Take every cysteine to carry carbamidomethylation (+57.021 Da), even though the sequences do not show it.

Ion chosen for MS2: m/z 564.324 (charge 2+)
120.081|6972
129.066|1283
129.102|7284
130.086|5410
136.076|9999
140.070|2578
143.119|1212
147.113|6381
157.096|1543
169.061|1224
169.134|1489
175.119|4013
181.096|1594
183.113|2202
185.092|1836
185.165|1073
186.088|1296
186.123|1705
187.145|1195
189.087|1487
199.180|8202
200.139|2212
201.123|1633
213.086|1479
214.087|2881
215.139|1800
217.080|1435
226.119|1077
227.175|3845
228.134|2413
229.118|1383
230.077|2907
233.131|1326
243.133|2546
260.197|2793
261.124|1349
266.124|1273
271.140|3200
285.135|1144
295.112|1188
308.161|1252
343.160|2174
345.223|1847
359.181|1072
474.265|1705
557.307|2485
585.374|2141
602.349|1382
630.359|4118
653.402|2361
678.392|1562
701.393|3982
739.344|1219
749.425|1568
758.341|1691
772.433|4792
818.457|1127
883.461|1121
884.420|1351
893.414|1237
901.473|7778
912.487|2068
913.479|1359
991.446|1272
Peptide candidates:
1) LLEAAGVELGR (high, 99%)
Modifications: none
Theoretical neutral mass: 1126.6346 Da
Share of listed intensity explained: 27%
Backbone bonds with an ion: 7 of 10
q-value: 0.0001
Protein match: Transcriptional regulator, GntR family (Rmet_5870, Q1LAU7)
Position in protein: 168-178
Protein's organism: Cupriavidus metallidurans
Measured neutral mass: 1126.633 Da
Residues the ladder does not order: G6-V7, L9-G10
Annotation:
mz,ion
175.119,y1
199.180,a2
227.175,b2
228.134,internal AGV
345.223,y3
474.265,y4
630.359,y6
701.393,y7
772.433,y8
883.461,y9-H2O
901.473,y9

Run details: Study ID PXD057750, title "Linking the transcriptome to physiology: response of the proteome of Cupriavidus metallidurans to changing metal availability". The sample is from Cupriavidus metallidurans CH34. Recorded for this sample: medium: Tris-buffered mineral salt medium with sodium gluconate. Peptides were generated by digestion with trypsin. Instrument used: Orbitrap Exploris 480. Fragmentation used: HCD.